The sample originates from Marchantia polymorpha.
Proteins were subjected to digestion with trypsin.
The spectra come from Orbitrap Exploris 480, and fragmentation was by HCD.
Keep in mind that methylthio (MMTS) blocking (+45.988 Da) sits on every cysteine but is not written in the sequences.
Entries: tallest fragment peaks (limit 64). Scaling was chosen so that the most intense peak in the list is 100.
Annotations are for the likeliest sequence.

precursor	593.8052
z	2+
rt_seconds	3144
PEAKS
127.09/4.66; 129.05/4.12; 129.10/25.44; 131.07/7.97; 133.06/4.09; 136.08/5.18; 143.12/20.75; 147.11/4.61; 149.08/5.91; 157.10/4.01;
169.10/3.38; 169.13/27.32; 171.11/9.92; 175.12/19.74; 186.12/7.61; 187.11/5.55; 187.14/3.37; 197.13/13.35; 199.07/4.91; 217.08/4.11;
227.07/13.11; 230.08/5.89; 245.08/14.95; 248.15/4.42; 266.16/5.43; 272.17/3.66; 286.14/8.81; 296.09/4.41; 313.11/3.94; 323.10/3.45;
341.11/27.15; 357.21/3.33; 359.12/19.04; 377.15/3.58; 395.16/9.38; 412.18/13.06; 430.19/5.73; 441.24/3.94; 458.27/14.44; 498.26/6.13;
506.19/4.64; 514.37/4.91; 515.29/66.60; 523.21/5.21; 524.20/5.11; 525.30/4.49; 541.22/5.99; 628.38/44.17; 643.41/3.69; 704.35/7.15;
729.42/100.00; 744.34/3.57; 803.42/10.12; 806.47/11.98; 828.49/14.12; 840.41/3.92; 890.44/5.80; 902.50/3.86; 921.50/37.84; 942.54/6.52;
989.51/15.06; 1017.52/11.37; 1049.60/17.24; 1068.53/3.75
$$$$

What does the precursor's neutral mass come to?
Subtract 1.00728 from the m/z and multiply the result by 2: 1185.596 Da.

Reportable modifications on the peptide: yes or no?
None to report.

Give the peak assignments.
y1 at 175.12; y4 at 458.27; y5 at 515.29; y6 at 628.38; y7 at 729.42; y8 at 828.49; y9 at 942.54; b2 at 245.08; b3 at 359.12; y4-NH3 at 441.24; y5-NH3 at 498.26; b2-H2O at 227.07; b3-H2O at 341.11; b5-H2O at 541.22; a2 at 217.08; internal LG-CO at 143.12; internal SV-H2O at 169.10; internal LG at 171.11; internal SV at 187.11; internal DN at 230.08; internal DNVT at 430.19

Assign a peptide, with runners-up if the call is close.
1. EDNVTLGPSVR: 0.99

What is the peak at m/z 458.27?
At m/z 458.27 the ion is y4, which denotes the last 4 residues (PSVR), charge 1+.

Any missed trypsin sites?
Zero.